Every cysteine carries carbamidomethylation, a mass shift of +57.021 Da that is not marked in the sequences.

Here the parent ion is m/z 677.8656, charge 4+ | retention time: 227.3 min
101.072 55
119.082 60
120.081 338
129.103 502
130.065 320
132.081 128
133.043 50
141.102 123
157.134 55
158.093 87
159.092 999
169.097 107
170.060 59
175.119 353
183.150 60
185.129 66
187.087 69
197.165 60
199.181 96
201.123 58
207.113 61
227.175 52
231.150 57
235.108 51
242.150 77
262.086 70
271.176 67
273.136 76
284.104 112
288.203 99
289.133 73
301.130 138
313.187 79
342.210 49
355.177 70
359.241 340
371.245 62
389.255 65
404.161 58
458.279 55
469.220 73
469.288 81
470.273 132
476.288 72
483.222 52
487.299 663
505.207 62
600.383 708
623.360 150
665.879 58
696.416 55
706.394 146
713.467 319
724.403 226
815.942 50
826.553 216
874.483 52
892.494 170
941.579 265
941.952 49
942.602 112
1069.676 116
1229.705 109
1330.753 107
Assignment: KLFSFTPAWNWTCKDLLLQALR (near certain, 99%)
Explained intensity: 82%
Backbone bonds with an ion: 17 of 21
Order not fixed by the main ion series: K1-F3, P7-A8, N10-W11
Explained peaks:
175.119,y_1
288.203,y_2
359.241,y_3
487.299,y_4
600.383,y_5
713.467,y_6
826.553,y_7
941.579,y_8
1069.676,y_9
1229.705,y_10
1330.753,y_11
665.879,y_11 2+
815.942,y_13 2+
389.255,b_3
476.288,b_4
623.360,b_5
724.403,b_6
892.494,b_8
941.952,b_15 2+
158.093,y_1-NH3
271.176,y_2-NH3
342.210,y_3-NH3
469.288,y_4-H2O
470.273,y_4-NH3
371.245,b_3-H2O
458.279,b_4-H2O
706.394,b_6-H2O
874.483,b_8-H2O
141.102,int(PA-CO)
157.134,int(AL-CO)
169.097,int(PA)
185.129,int(AL)
199.181,int(LL-CO)
207.113,int(FS-CO)
227.175,int(LL)
235.108,int(FS)
242.150,int(LQ)
262.086,int(TC)
273.136,int(WN-CO)
289.133,int(CK)
301.130,int(WN)
313.187,int(LQA)
355.177,int(PAW)
404.161,int(CKD)
469.220,int(PAWN)
483.222,int(FSFT)
505.207,int(TCKD)
101.072,immonium Q
120.081,immonium F
133.043,immonium C(cam)
159.092,immonium W

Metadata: This sample is of Homo sapiens origin. Protease for the digest: trypsin. Fragmentation used: HCD.